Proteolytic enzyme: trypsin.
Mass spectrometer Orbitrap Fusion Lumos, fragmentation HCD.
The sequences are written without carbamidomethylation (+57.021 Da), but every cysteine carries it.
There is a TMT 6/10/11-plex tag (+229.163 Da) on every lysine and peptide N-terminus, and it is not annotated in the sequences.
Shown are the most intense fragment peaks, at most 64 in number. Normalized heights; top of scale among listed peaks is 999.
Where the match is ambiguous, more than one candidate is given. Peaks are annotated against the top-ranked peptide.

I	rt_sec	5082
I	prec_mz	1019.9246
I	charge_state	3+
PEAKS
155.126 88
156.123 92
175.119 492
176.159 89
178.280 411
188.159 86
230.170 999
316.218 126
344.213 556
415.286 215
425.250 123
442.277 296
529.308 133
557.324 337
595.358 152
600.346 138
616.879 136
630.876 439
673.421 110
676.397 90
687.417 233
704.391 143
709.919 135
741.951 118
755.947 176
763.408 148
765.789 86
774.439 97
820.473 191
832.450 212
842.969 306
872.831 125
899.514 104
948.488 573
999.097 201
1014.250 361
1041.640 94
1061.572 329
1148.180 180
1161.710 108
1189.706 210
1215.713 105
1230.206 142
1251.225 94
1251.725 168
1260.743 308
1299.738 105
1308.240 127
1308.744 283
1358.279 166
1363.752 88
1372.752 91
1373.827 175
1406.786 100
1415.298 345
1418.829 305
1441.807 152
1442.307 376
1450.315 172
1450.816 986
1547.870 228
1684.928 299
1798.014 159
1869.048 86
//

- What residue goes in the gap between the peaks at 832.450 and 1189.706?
  Peak-to-peak difference 357.256; matches lysine (K) with a TMT 6/10/11-plex tag, residue mass 357.258.

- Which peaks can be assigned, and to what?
  175.119 [y1], 230.170 [whole tag], 316.218 [a1], 344.213 [b1], 415.286 [a2], 425.250 [y4-17], 442.277 [y4], 529.308 [y5], 557.324 [b3], 595.358 [b6(2+)], 600.346 [y6], 630.876 [b7(2+)], 676.397 [a4], 687.417 [b8(2+)], 704.391 [b4], 709.919 [y11(2+)], 755.947 [b9(2+)], 763.408 [y7], 774.439 [y12(2+)], 820.473 [b10(2+)], 832.450 [b5], 842.969 [y13(2+)], 899.514 [y14(2+)], 948.488 [y9], 999.097 [b11(2+)], 1014.250 [prec-17(3+)], 1061.572 [y10], 1148.180 [b14(2+)], 1161.710 [a6], 1189.706 [b6], 1251.225 [y18(2+)], 1251.725 [y18(2+) isotope], 1260.743 [b7], 1299.738 [b17-18(2+)], 1308.240 [y19(2+)], 1308.744 [b17(2+)], 1373.827 [b8], 1418.829 [y11], 1547.870 [y12], 1684.928 [y13], 1798.014 [y14], 1869.048 [y15]

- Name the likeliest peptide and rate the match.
  NVNFQKAIHEKLGQYASPVAR 99%